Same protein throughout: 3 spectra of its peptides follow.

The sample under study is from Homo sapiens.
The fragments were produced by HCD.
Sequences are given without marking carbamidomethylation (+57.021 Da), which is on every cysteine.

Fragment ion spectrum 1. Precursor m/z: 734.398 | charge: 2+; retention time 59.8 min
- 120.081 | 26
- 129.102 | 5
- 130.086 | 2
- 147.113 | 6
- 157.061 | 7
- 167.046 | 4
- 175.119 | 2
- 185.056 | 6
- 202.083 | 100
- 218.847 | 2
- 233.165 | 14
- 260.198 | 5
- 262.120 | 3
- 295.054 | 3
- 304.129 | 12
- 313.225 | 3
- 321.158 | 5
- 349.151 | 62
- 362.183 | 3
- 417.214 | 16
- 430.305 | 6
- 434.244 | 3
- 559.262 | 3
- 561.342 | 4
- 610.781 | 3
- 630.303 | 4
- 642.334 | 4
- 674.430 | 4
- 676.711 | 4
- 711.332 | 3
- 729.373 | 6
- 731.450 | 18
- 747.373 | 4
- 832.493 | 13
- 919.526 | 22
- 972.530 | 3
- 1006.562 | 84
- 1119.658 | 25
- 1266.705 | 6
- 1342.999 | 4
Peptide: SNFISSTGLMAVLK - near certain, 99%
Assignments: b2 202.083, y10 1006.562, b3 349.151, imm. F 120.081, y11 1119.658, y9 919.526, y7 731.450, y8 832.493, y4 430.305, y12 1266.705, b2-NH3 185.056, y1 147.113, y1-H2O 129.102, y2 260.198, a3 321.158, y6 674.430, y5 561.342, int NF 262.120, y1-NH3 130.086

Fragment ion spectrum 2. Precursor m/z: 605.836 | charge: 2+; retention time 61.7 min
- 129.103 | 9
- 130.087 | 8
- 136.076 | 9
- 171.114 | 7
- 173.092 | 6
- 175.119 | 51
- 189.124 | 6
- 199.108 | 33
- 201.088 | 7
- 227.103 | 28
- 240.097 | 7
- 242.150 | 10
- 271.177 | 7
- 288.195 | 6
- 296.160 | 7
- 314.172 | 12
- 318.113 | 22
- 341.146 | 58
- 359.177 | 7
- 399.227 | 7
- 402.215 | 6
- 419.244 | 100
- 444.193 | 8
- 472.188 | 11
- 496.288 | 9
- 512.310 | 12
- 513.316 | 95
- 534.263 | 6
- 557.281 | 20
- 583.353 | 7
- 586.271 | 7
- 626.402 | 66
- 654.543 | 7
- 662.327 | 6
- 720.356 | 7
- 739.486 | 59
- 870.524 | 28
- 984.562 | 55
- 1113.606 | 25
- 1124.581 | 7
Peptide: PENMLLPAGLR - near certain, 99%
Assignments: y5 513.316, y6 626.402, y7 739.486, b3 341.146, y9 984.562, y1 175.119, a2 199.108, y8 870.524, b2 227.103, y10 1113.606, b4 472.188, int AGL 242.150, y5-NH3 496.288, a4 444.193, int GL 171.114, y2-NH3 271.177, int NML 359.177

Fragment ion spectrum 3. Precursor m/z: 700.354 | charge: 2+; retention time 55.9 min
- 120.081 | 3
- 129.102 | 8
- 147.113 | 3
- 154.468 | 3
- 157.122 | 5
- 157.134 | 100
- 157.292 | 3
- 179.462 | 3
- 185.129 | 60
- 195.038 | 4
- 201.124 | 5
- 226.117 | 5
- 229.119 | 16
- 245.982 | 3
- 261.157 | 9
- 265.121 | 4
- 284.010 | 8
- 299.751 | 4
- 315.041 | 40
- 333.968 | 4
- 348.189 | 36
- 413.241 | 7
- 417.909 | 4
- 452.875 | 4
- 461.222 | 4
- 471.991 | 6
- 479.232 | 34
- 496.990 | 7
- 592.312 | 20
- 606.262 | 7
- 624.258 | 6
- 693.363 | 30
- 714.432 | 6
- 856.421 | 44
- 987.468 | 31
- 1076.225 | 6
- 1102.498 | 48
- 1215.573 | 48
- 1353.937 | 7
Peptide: AILDMYTLMSNK - near certain, 99%
Assignments: a2 157.134, b2 185.129, y9 1102.498, y10 1215.573, y7 856.421, y3 348.189, y4 479.232, y8 987.468, y6 693.363, y5 592.312, int LD 229.119, y2 261.157, y1-H2O 129.102, b4 413.241, int LD-CO 201.124, y4-H2O 461.222, int YT 265.121, y1 147.113

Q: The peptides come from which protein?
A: Tropomodulin-4 (TMOD4, Q9NZQ9).

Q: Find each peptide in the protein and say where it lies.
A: PENMLLPAGLR (40-50), AILDMYTLMSNK (133-144), SNFISSTGLMAVLK (261-274).

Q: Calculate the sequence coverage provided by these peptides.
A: 11% of the protein: 37 of 345 residues.